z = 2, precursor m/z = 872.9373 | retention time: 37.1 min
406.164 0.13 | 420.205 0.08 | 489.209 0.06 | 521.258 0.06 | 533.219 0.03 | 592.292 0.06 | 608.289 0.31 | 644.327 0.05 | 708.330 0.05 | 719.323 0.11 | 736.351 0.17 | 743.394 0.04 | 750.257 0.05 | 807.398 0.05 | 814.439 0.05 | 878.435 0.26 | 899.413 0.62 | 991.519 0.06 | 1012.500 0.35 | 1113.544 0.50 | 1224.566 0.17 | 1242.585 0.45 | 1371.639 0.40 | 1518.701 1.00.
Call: ILFEETLYQSTTDGK
Confidence in the match: 99%
Modified residues: none; Formula: C78H121N17O28; Calculated monoisotopic mass: 1743.8567 Da; Precursor error: +1.9 ppm; Cleavages seen: 10 of 14; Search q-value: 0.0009; Precursor neutral mass: 1743.860 Da; Termini: one end was not made by the enzyme; Residues whose order the peaks leave open: T12-K15
Fragment ions: 420.205 is y4, 521.258 is y5 +T, 608.289 is y6 +S, 736.351 is y7 +Q, 899.413 is y8 +Y, 1012.500 is y9 +L, 1113.544 is y10 +T, 1242.585 is y11 +E, 1371.639 is y12 +E, 1518.701 is y13 +F, 719.323 is y7-NH3, 1224.566 is y11-H2O, 807.398 is y14-H2O^2, 991.519 is b8-H2O, 406.164 is int FEE

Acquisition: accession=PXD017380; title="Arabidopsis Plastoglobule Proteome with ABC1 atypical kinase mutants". Species of origin: Arabidopsis thaliana. Sample details: strain: Col-0; time: 2.5 weeks growth; medium: soil, 16 hour photoperiod. Protease: trypsin. The measurements were made on Q Exactive.